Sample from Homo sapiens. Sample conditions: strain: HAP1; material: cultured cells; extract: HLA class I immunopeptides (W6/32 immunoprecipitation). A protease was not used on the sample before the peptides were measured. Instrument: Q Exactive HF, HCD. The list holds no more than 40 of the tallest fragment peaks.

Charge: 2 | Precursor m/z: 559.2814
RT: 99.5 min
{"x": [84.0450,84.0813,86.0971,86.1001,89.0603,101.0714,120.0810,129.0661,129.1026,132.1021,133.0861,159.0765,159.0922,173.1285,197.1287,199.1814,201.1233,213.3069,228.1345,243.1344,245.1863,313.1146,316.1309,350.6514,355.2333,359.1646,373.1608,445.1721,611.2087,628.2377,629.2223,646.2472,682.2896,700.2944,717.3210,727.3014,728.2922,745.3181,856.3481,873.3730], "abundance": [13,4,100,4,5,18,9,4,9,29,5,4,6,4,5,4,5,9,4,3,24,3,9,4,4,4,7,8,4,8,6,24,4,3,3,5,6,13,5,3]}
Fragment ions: y1 132.1021, y2 245.1863, b2 316.1309, b3 445.1721, b5 646.2472, b6 745.3181, b7 873.3730, y3-H2O 355.2333, b5-H2O 628.2377, b5-NH3 629.2223, b6-H2O 727.3014, b6-NH3 728.2922, b7-NH3 856.3481, a6 717.3210, internal-VQ 228.1345, immonium E-H2O 84.0450, immonium L/I 86.0971, immonium Q 101.0714, immonium W 159.0922
Proposed sequence: WEESNVQIL
Confidence in the match: 0.99
Modifications: none; Formula: C50H76N12O17; Share of listed intensity explained: 74%; Protein: Zinc finger C3H1 domain-containing protein (ZFC3H1, O60293); Protein positions: 1882-1890; Organism: Homo sapiens; Precursor neutral mass: 1116.548 Da